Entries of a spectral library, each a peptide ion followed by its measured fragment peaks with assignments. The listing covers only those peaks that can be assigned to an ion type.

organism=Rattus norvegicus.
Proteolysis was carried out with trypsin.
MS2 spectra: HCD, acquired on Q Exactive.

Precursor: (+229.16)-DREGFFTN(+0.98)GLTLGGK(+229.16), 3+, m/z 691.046
120.081; 0.162 [imm F] / 187.143; 0.075 [internal-LT-CO] / 215.138; 0.031 [internal-LT] /
230.170; 0.185 [tag ion] / 345.197; 0.033 [b1] / 376.274; 0.098 [y1] /
417.717; 0.029 [b5++] / 433.296; 0.155 [y2] / 490.318; 0.677 [y3] /
491.253; 0.059 [b6++] / 532.770; 0.044 [b7-H2O++] / 541.775; 0.101 [b7++] /
590.283; 0.046 [b8-H2O++] / 599.289; 1.000 [b8++] / 603.401; 0.281 [y4] /
627.800; 0.149 [b9++] / 670.341; 0.169 [b4-NH3] / 684.340; 0.098 [b10++] /
685.041; 0.035 [p-H2O+++] / 704.449; 0.236 [y5] / 725.859; 0.076 [b11-H2O++] /
734.865; 0.061 [b11++] / 817.402; 0.145 [b5-NH3] / 817.532; 0.028 [y6] /
834.429; 0.035 [b5] / 874.553; 0.377 [y7] / 964.469; 0.043 [b6-NH3] /
989.579; 0.068 [y8] / 1054.550; 0.029 [a7] / 1065.519; 0.033 [b7-NH3] /
1082.549; 0.016 [b7] / 1197.572; 0.114 [b8] / 1254.591; 0.045 [b9]
Est. probability: 99%

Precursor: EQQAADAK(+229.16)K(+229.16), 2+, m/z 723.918
101.071; 0.187 [imm Q] / 102.055; 0.070 [a1] / 230.170; 1.000 [tag ion] /
240.098; 0.486 [b2-H2O] / 241.082; 0.062 [b2-NH3] / 258.108; 0.342 [b2] /
368.157; 0.316 [b3-H2O] / 369.141; 0.061 [b3-NH3] / 376.275; 0.414 [y1] /
386.167; 0.097 [b3] / 429.301; 0.054 [internal-AK(+229.16)] / 439.194; 0.090 [b4-H2O] /
457.204; 0.062 [b4] / 460.302; 0.212 [y4++] / 495.821; 0.213 [y5++] /
531.338; 0.290 [y6++] / 586.857; 0.230 [y7-NH3++] / 595.369; 0.420 [y7++] /
650.884; 0.100 [y8-NH3++] / 659.398; 0.211 [y8++] / 714.913; 0.739 [p-H2O++] /
733.534; 0.194 [y2] / 804.573; 0.327 [y3] / 919.598; 0.300 [y4] /
990.633; 0.509 [y5] / 1061.665; 0.417 [y6] / 1071.559; 0.170 [b8] /
1189.727; 0.098 [y7]
Est. probability: 99%